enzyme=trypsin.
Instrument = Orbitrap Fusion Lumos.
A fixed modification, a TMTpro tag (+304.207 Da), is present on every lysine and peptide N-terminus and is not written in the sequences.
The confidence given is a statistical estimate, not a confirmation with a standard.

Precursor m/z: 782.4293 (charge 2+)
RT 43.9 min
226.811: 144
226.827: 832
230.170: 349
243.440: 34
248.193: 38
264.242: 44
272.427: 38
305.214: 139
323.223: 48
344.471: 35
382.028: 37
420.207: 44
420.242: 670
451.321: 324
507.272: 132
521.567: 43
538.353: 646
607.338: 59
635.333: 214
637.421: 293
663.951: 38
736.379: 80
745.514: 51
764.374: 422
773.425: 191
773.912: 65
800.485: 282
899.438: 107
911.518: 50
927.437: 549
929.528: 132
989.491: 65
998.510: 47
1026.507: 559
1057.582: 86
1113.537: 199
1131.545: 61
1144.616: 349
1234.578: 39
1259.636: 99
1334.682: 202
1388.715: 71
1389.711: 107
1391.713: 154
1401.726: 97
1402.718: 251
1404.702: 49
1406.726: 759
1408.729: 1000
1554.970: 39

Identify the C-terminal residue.
K, lysine.

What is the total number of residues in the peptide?
Residue count: 8.

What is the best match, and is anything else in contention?
DSQEYVSK
Reliability: 0.99
Close rivals: n/a

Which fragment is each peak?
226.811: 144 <?>
226.827: 832 <?>
230.170: 349 <?>
243.440: 34 <?>
248.193: 38 <?>
264.242: 44 <?>
272.427: 38 <?>
305.214: 139 <tag ion>
323.223: 48 <?>
344.471: 35 <?>
382.028: 37 <?>
420.207: 44 <?>
420.242: 670 <b1>
451.321: 324 <y1>
507.272: 132 <b2>
521.567: 43 <?>
538.353: 646 <y2>
607.338: 59 <a3>
635.333: 214 <b3>
637.421: 293 <y3>
663.951: 38 <?>
736.379: 80 <a4>
745.514: 51 <?>
764.374: 422 <b4>
773.425: 191 <prec-H2O 2+>
773.912: 65 <prec-NH3 2+>
800.485: 282 <y4>
899.438: 107 <a5>
911.518: 50 <y5-H2O>
927.437: 549 <b5>
929.528: 132 <y5>
989.491: 65 <?>
998.510: 47 <a6>
1026.507: 559 <b6>
1057.582: 86 <y6>
1113.537: 199 <b7>
1131.545: 61 <?>
1144.616: 349 <y7>
1234.578: 39 <?>
1259.636: 99 <?>
1334.682: 202 <?>
1388.715: 71 <?>
1389.711: 107 <?>
1391.713: 154 <?>
1401.726: 97 <?>
1402.718: 251 <?>
1404.702: 49 <?>
1406.726: 759 <?>
1408.729: 1000 <?>
1554.970: 39 <?>

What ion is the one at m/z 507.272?
Identity of m/z 507.272: b2 - the first 2 residues (DS), charge 1+.

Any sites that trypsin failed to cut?
Missed cleavages: none.